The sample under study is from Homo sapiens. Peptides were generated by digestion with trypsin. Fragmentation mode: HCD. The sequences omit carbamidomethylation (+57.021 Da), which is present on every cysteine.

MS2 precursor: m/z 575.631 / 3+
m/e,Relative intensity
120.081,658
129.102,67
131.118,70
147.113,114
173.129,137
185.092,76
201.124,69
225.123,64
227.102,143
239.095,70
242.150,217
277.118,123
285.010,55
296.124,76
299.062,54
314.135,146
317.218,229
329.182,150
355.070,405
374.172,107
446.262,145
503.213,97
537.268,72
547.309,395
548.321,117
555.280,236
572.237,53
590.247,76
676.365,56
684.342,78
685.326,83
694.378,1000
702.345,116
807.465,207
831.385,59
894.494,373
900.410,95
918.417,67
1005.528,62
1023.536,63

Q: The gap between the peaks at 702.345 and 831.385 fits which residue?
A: That is a gap of 129.040, so it matches glutamine (Q) with deamidation (residue mass 129.043).

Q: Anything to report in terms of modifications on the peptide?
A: Yes, list deamidation on Q7.

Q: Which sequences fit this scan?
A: LQSPEFQ(+0.98)SLFTEGLK (confidence 0.99)

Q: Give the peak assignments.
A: 147.113: y1, 317.218: y3, 446.262: y4, 547.309: y5, 694.378: y6, 807.465: y7, 894.494: y8, 1023.536: y9, 242.150: b2, 329.182: b3, 555.280: b5, 702.345: b6, 831.385: b7, 918.417: b8, 129.102: y1-H2O, 676.365: y6-H2O, 1005.528: y9-H2O, 225.123: b2-NH3, 537.268: b5-H2O, 684.342: b6-H2O, 685.326: b6-NH3, 900.410: b8-H2O, 173.129: SL-CO internal, 185.092: SP internal, 201.124: SL internal, 227.102: PE internal, 277.118: EF internal, 296.124: SPE-H2O internal, 314.135: SPE internal, 374.172: PEF internal, 503.213: PEFQ(+0.98) internal, 590.247: PEFQ(+0.98)S internal, 120.081: imm. F

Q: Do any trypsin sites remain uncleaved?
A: Count: 0.

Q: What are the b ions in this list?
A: b2, b3, b5, b6, b7 and b8.